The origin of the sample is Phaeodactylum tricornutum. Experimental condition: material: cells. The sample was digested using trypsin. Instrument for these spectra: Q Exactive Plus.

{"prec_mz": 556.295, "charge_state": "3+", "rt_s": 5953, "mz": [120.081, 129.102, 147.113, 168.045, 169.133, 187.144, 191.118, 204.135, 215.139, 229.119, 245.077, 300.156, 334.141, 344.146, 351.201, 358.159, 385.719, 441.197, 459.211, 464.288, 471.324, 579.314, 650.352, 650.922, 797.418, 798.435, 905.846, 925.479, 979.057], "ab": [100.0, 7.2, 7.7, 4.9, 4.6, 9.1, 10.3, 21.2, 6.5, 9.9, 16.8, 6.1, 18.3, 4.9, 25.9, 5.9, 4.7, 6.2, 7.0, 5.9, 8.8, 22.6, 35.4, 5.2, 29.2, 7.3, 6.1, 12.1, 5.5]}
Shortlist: {"LTIDEVAGAFADLFGK": "99%"}
Chemical formula: C77H119N17O24
Bond coverage: 9 of 15
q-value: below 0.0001
Species: Phaeodactylum tricornutum
Stretches of unproven order: L1-T2, I3-A7, G8-A9
Explained peaks: 120.081 imm(F) | 650.352 y6 | 797.418 y7 | 351.201 y3 | 579.314 y5 | 204.135 y2 | 334.141 internal FAD | 245.077 internal DE | 925.479 y9 | 229.119 internal ID | 187.144 a2 | 147.113 y1 | 129.102 y1-H2O | 459.211 internal TIDE | 215.139 b2 | 300.156 internal EVA | 358.159 internal IDE | 464.288 y4 | 344.146 internal DEV